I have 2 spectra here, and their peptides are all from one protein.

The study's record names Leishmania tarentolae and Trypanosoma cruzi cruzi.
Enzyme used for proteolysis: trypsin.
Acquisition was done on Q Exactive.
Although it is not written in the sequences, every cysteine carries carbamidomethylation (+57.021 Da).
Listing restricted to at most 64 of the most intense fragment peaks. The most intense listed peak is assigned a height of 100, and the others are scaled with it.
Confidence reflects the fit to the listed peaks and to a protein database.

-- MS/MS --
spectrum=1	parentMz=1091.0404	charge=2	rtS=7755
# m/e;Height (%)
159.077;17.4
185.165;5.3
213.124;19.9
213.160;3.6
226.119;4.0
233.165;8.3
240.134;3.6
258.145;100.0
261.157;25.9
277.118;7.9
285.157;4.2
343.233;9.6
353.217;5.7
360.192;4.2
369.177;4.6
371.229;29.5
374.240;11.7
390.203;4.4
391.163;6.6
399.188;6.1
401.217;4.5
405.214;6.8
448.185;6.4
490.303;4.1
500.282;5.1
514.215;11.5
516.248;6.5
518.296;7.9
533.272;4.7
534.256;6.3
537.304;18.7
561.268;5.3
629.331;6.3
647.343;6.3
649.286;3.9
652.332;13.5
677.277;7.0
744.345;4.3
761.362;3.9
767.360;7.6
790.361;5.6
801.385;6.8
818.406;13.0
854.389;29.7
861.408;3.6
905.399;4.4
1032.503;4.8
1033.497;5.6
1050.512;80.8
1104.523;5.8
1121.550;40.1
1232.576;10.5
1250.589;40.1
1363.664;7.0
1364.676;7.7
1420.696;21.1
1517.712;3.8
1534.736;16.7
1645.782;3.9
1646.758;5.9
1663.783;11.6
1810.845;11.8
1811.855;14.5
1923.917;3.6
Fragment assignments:
mz,ion
261.157,y2 +NK
374.240,y3 +L
537.304,y4 +Y
652.332,y5 +D
767.360,y6 +D
854.389,y7 +S
1050.512,y9 +PV
1121.550,y10 +A
1250.589,y11 +E
1363.664,y12 +I
1420.696,y13 +G
1534.736,y14 +N
1663.783,y15 +E
1810.845,y16 +F
159.077,b2 +SA
258.145,b3 +V
371.229,b4 +I
518.296,b5 +F
647.343,b6 +E
818.406,b8 +NG
1032.503,y9-18
1104.523,y10-17
1232.576,y11-18
1517.712,y14-17
1645.782,y15-18
1646.758,y15-17
240.134,b3-18
353.217,b4-18
500.282,b5-18
629.331,b6-18
801.385,b8-17
343.233,a4
490.303,a5
185.165,internal VI-28
213.160,internal VI
277.118,internal FE
285.157,internal NGI
390.203,internal IFE
391.163,internal FEN
399.188,internal PVSD
448.185,internal FENG
514.215,internal PVSDD
677.277,internal PVSDDY
1033.497,y9-18+i
1364.676,y12+i
1811.855,y16+i
Interpretation: SAVIFENGIEAPVSDDYLNK
Probability correct: 0.99
Alternative assignments: none found

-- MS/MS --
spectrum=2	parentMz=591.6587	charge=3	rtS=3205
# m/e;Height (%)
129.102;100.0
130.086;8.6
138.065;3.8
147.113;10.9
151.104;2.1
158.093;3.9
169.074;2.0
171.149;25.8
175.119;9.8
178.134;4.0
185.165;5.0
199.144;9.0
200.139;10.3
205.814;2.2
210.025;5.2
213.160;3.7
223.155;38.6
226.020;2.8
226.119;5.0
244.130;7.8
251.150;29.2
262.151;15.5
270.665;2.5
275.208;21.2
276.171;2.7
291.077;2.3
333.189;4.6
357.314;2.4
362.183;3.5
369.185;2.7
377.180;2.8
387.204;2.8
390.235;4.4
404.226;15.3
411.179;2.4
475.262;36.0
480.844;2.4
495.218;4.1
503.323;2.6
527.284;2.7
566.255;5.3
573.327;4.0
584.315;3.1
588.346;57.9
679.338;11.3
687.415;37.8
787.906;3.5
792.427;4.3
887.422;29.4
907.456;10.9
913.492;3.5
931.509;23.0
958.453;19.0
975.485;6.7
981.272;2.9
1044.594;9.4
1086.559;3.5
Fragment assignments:
mz,ion
175.119,y1 +R
333.189,y3 +GT
404.226,y4 +A
475.262,y5 +A
588.346,y6 +L
687.415,y7 +V
199.144,b2 +VV
584.315,b6
887.422,b9 +TSD
958.453,b10 +A
1086.559,b11 +K
158.093,y1-17
171.149,a2
185.165,internal VL-28
200.139,internal AK
213.160,internal VL
Interpretation: VVGDRGTSDAKVLAAGTR
Probability correct: 0.99
Alternative assignments: none found
Probable second peptide in the scan: HIEDAILDKK, charge 2, m/z 591.33; its peaks: y1 147.113, b2 251.150, y2 275.208, y3 390.235, b4 495.218, y4 503.323, b5 566.255, b6 679.338, b7 792.427, b8 907.456, y8 931.509, y9 1044.594

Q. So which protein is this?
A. AMP-dependent synthetase/ligase domain-containing protein (LtaPh_3006500, A0A640KM09, Leishmania tarentolae).

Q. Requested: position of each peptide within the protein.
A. SAVIFENGIEAPVSDDYLNK (394-413), VVGDRGTSDAKVLAAGTR (456-473).

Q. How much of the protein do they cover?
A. They cover 7% of the protein, 38 of its 526 residues.